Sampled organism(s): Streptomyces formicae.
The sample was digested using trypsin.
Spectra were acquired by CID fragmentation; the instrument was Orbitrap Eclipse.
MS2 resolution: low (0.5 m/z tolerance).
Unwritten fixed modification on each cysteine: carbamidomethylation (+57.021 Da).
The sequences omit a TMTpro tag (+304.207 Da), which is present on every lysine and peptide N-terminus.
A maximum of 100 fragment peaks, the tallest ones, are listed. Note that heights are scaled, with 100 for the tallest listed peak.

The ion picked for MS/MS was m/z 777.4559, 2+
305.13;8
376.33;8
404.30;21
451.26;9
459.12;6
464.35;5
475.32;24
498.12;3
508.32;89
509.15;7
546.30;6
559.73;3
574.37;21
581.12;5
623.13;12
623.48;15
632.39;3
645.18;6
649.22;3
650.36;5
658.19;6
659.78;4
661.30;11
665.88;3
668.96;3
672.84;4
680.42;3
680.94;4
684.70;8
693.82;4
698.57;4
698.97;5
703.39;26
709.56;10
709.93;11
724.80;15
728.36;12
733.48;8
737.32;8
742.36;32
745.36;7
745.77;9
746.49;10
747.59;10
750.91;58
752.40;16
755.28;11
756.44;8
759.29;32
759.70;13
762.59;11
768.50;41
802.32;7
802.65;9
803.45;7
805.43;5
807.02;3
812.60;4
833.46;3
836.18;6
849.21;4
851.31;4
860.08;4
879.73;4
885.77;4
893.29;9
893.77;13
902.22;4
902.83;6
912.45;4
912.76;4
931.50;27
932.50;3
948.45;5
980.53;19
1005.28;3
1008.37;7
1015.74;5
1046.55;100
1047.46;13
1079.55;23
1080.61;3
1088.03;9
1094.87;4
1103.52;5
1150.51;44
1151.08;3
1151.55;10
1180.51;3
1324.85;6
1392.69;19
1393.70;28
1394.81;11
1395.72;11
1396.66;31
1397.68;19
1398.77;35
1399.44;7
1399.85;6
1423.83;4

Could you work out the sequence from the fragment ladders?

Precursor record: m/z 777.4559 | charge 2+ | neutral mass 1552.897 Da.

y series, read from the C-terminus, starting from water plus a proton (19.018):
y1 451.26: +432.24 = K(+304.21)
y2 508.32: +57.06 = G
y3 623.48: +115.16 = D
y4 752.40: +128.92 = E
y6 980.53: +228.13 = possibly D + L/I, or E + V, or M + P, or N + N (order not shown)
y7 1079.55: +99.02 = V
y8 1150.51: +70.96 = A
Final y -> MH+: 403.39 = V with the terminal +304.21

Stepping through the b ions from the N-terminus, beginning from a proton (1.007):
b1 404.30: +403.29 = V with the terminal +304.21
b2 475.32: +71.02 = A
b3 574.37: +99.05 = V
b4 703.39: +129.02 = E
b6 931.50: +228.11 = possibly D + L/I, or E + V, or M + P, or N + N (order not shown)
b7 1046.55: +115.05 = D
b8 1103.52: +56.97 = G
From the final b ion to the full peptide (MH+, water subtracted): 432.37 = K(+304.21)

b 703.39 plus y 752.40 differs from the neutral mass plus two protons by 99.12 = V

Peptide matched to the spectrum: VAVEVEDGK, computed mass 1552.896 Da.

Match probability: 99%
What each peak is: 376.33 [a1], 404.30 [b1], 451.26 [y1], 475.32 [b2], 508.32 [y2], 509.15 [y2 isotope], 546.30 [a3], 574.37 [b3], 623.48 [y3], 703.39 [b4], 752.40 [y4], 768.50 [prec-H2O^2], 833.46 [y5-H2O], 931.50 [b6], 932.50 [b6 isotope], 980.53 [y6], 1046.55 [b7], 1047.46 [b7 isotope], 1079.55 [y7], 1080.61 [y7 isotope], 1103.52 [b8], 1150.51 [y8]